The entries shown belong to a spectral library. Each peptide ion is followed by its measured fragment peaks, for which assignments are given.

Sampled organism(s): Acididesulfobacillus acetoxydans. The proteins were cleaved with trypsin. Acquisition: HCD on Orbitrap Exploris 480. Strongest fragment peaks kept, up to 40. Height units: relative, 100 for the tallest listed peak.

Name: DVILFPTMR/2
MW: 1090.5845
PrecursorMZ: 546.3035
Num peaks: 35
120.08 15 F immonium
129.10 10
136.08 3
173.13 3
175.12 12 y1
185.16 4
187.11 57 a2
199.18 17 int. IL-CO
201.12 17
203.12 3
215.10 54 b2
227.18 13 int. IL
229.12 10
252.63 4 y4++
326.17 6 y5++
328.19 41 b3
385.05 3
421.22 4
441.27 7 b4
487.24 13 y4-NH3
504.26 69 y4
598.34 6
634.31 6 y5-NH3
651.33 100 y5
654.88 6
659.36 7
703.39 4
704.41 4
705.38 4
764.42 86 y6
814.37 4
829.49 4
877.50 45 y7
892.42 3
979.45 5
How sure: 99%

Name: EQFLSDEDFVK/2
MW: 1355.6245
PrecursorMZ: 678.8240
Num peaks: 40
102.06 24 a1
110.07 15
120.08 60 F immonium
129.07 38
129.10 43 y1-H2O
130.09 10 y1-NH3
136.08 94
147.08 11
147.11 16 y1
171.11 10
175.07 14
175.12 29
187.15 13
212.10 10
240.10 45 b2-H2O
241.08 10 b2-NH3
258.11 40 b2
359.17 9
377.20 9
387.17 42 b3-H2O
393.25 12 y3
417.21 8
424.15 11
464.25 15
508.28 10 y4
514.26 15
594.20 11
613.33 11
637.32 14 y5
752.35 18 y6
757.47 8
819.43 12
839.38 100 y7
841.46 10
900.56 9
900.98 9
932.45 26
952.47 43 y8
989.53 10
1099.53 49 y9
How sure: 99%